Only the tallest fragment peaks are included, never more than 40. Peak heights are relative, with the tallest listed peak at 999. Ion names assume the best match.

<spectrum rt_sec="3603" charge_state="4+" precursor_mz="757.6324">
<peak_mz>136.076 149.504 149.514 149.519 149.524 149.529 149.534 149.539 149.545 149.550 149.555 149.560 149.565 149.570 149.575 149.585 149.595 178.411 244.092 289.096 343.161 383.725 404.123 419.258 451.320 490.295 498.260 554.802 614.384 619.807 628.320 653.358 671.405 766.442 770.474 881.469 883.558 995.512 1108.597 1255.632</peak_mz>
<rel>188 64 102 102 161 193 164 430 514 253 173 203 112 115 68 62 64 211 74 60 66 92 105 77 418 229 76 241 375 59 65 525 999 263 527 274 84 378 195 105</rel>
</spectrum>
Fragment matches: immonium Y = 136.076; internal QD = 244.092; internal C[Carbamidomethyl]Q = 289.096; internal IDN = 343.161; internal C[Carbamidomethyl]QD = 404.123; b1 = 419.258; y1 = 451.320; b2 = 490.295; y2 = 614.384; b3 = 653.358; y3 = 671.405; b4 = 766.442; y4 = 770.474; b5 = 881.469; y5 = 883.558; b6 = 995.512; b7 = 1108.597; b8 = 1255.632
Candidate: [TMTpro]-NAYIDNLM[Oxidation]ADGTC[Carbamidomethyl]QDAAIVGYK[TMTpro]
Est. probability: 0.99
PTMs: a TMTpro tag on the N-terminus, oxidation on M8, carbamidomethylation on C13 and a TMTpro tag on K22
Molecular formula: C118[13C]14H209N29[15N]4O43S2
Error: +1.0 ppm
Explained intensity: 58%
Bonds covered: 13 of 21
Order not shown by the fragments: A9-A17

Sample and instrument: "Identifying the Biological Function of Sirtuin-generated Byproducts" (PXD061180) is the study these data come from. The origin of the sample is Homo sapiens. The sample: strain: HCT116; material: cell lysate; extract: soluble fraction after 48-58 °C heat gradient; multiplexed treatments: water control, O-acetyl-ADP-ribose, ADP-ribose, nicotinamide, NAD, AMP (1 mM each). For digestion, trypsin was used. Fragment spectra were generated by HCD and measured on Orbitrap Fusion Lumos.